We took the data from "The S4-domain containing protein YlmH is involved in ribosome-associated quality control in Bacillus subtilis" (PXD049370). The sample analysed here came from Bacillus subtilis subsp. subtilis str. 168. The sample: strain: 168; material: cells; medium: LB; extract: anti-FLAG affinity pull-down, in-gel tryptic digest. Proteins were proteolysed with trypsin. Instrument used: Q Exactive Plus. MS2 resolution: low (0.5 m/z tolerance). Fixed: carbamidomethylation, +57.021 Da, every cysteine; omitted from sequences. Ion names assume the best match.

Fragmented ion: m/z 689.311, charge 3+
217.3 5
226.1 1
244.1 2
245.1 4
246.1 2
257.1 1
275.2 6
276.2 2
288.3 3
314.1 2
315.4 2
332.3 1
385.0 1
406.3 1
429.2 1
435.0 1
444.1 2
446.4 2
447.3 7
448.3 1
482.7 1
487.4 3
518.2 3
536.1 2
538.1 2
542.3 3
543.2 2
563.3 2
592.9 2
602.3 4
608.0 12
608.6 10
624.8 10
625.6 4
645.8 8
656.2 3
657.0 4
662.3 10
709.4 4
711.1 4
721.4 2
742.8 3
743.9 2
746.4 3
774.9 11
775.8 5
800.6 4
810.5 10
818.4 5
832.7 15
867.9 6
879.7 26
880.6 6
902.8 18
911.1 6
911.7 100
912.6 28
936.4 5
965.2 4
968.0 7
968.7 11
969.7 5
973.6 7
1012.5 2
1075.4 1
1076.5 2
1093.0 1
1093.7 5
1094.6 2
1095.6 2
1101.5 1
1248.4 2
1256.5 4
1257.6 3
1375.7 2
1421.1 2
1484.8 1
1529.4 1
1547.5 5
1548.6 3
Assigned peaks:
y2	275.2
y4	447.3
y6	709.4
y7	810.5
y8	973.6
y8(2+)	487.4
y9	1101.5
y10(2+)	624.8
y12(2+)	711.1
y13(2+)	774.9
y14(2+)	832.7
y15(2+)	867.9
y16(2+)	911.7
y16(3+)	608.0
y17(2+)	968.0
b2	245.1
b5	518.2
b8	818.4
b10	1093.7
b11	1256.5
b3-18	314.1
a2	217.3
y16-18(2+) or y16-17(2+)	902.8
y4 13C	448.3
b10 13C	1094.6
b11 13C	1257.6
Proposed sequence: MLSADKGDFQYTM[+15.9949]DGDKK
ID confidence: near certain
Could also be: none
Chemical formula: C87H136N22O32S2 | Share of listed intensity explained: 54% | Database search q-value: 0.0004 | Species: Bacillus subtilis | Order taken from the database: G7-D8, M13-D14, G15-D16